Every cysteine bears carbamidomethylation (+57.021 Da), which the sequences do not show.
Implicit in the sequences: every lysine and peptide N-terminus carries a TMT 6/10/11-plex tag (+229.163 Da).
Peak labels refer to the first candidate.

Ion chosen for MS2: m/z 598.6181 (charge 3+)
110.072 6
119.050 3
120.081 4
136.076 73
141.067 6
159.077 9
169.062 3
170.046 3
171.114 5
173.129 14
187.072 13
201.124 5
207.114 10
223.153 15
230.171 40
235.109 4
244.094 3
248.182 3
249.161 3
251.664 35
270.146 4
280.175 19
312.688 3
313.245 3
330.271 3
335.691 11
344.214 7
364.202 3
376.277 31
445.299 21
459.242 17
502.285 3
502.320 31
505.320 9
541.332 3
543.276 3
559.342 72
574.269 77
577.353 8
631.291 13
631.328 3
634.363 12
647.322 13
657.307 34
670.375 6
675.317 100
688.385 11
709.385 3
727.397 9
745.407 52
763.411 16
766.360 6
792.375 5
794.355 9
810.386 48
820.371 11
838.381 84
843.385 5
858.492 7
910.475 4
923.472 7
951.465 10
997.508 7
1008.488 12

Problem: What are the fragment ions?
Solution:
mz,ion
376.277,y1
543.276,y2
843.385,y6
344.214,b1
459.242,b2
574.269,b3
675.317,b4
838.381,b5
951.465,b6
1008.488,b7
445.299,y2-H3PO4
223.153,y2-H3PO4++
502.320,y3-H3PO4
251.664,y3-H3PO4++
559.342,y4-H3PO4
280.175,y4-H3PO4++
688.385,y5-H3PO4
745.407,y6-H3PO4
858.492,y7-H3PO4
820.371,b5-H2O
647.322,a4
810.386,a5
923.472,a6
159.077,internal GE-CO
169.062,internal GE-H2O
171.114,internal LG
187.072,internal GE
244.094,internal GEG
136.076,imm. Y
230.171,whole tag

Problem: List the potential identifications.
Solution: NDDTYLGEGGS[Phospho]K (high)